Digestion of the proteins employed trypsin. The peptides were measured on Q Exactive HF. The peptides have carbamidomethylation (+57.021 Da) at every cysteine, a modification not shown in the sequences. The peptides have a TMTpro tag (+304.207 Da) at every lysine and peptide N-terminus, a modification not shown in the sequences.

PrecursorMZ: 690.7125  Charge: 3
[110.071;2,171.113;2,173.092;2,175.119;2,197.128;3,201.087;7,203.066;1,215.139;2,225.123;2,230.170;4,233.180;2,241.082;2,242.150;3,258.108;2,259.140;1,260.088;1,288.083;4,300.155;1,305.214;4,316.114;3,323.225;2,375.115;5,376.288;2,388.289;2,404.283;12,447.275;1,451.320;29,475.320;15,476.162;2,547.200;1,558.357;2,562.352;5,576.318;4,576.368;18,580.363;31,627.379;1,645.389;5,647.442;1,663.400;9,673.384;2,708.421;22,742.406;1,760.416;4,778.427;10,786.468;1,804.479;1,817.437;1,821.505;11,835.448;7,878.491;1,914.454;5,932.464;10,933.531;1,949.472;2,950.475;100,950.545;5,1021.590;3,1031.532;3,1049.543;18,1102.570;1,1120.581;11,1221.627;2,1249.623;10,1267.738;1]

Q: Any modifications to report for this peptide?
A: No modifications to list.

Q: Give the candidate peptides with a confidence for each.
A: VATSDGDVAELQEK - very strong

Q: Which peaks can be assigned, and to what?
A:
950.475	b7
580.363	y2
451.320	y1
708.421	y3
576.368	b3
1049.543	b8
475.320	b2
404.283	b1
821.505	y4
1120.581	b9
1249.623	b10
932.464	b7-H2O
778.427	b5
663.400	b4
201.087	int. AE
835.448	b6
562.352	y2-H2O
950.545	y5
375.115	int. SDGD
645.389	b4-H2O
305.214	tag ion
288.083	int. DGD
760.416	b5-H2O
1021.590	y6
242.150	int. LQ
1031.532	b8-H2O
558.357	b3-H2O
171.113	int. VA
376.288	a1
173.092	int. AT
1221.627	a10
258.108	int. QE
203.066	int. SD
300.155	int. VAE
1102.570	b9-H2O
817.437	b6-H2O
804.479	y4-NH3
260.088	int. SDG

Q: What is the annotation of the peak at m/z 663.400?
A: The peak at m/z 663.400 is assigned to b4, which represents the first 4 residues (VATS), charge 1+.